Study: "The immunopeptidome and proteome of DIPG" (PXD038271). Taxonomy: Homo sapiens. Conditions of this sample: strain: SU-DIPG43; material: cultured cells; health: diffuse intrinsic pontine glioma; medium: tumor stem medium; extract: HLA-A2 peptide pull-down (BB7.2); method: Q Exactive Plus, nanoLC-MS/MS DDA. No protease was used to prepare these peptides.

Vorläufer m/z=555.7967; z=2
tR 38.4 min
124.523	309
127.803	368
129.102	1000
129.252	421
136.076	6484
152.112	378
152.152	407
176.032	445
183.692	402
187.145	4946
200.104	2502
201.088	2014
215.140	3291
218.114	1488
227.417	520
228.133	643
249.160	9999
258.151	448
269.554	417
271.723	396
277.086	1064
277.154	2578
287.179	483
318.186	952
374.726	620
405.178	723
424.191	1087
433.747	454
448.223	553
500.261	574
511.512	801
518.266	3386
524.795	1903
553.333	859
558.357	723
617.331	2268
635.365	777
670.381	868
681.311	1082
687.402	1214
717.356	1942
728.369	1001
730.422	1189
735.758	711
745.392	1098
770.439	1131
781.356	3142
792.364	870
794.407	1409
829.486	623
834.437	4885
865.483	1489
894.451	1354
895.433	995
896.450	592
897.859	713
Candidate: YIM[Oxidation]EKIVQA (prob. 99%)
Mass error: -0.2 ppm; Bonds covered: 5 of 8; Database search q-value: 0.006; Source protein: Coiled-coil domain-containing protein 181 (CCDC181, Q5TID7); Protein positions: 126-134; Neutral mass: 1109.579 Da; Residues the ladder does not order: Y1-I2, K5-I6, Q8-A9
Fragment annotation: 249.160 a(2), 136.076 imm(Y), 834.437 y(7), 518.266 int(IM[Oxidation]EK), 277.154 b(2), 200.104 y(2)-H2O, 617.331 b(5)-CH4SO, 201.088 y(2)-NH3, 218.114 y(2), 794.407 b(6), 687.402 y(6), 770.439 y(7)-CH4SO, 424.191 b(3), 670.381 y(6)-NH3, 405.178 int(M[Oxidation]EK), 558.357 y(5)